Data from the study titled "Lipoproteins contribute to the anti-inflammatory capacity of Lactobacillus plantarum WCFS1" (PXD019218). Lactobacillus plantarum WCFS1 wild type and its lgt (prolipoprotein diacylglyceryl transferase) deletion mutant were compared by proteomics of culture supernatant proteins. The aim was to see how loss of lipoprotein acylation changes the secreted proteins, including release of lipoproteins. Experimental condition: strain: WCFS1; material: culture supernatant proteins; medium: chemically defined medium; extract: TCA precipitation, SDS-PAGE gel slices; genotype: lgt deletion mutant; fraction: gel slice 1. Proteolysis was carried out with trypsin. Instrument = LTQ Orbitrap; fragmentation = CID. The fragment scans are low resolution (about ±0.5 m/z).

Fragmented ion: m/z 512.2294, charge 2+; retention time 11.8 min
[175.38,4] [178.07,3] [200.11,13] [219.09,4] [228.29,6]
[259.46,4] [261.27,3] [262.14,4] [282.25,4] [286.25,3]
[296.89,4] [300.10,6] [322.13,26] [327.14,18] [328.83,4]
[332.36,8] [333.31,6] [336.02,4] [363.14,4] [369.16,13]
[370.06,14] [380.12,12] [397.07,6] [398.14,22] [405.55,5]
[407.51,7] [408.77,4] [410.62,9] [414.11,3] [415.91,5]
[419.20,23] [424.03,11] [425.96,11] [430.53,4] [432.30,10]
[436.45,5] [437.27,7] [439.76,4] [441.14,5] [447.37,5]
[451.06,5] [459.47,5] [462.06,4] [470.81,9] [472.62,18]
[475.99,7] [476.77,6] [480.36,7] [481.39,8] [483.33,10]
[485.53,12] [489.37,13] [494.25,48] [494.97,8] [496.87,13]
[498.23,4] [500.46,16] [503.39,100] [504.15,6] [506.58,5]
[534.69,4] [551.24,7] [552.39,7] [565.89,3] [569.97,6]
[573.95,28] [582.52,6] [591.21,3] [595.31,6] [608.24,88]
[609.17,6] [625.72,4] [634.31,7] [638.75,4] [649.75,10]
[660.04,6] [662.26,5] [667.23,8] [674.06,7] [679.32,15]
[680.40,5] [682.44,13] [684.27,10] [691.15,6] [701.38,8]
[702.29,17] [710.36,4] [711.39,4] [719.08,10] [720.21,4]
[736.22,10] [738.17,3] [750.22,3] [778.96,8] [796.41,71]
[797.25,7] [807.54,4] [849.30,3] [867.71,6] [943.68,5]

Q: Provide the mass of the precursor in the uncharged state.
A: The m/z less the proton mass (1.00728), all multiplied by 2, is 1022.444 Da.

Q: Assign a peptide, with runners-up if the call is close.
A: EGTGAGNDFR
Estimated confidence: firm, 99%

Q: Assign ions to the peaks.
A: p-H2O++ at 503.39, y5+ at 608.24, y2+ at 322.13, y3-H2O+ or y8++ at 419.20, b5-H2O+ at 398.14, b4-H2O+ at 327.14, b8+ at 702.29, y6+ at 679.32, y7+ at 736.22, b8-H2O+ at 684.27, y3+ at 437.27, y4+ at 551.24, y5+ isotope at 609.17, y6-NH3+ at 662.26, y6+ isotope at 680.40, b9+ at 849.30, y5-NH3+ at 591.21

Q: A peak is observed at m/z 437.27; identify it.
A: What appears at m/z 437.27 is y3+, namely the last 3 residues (DFR), charge 1+.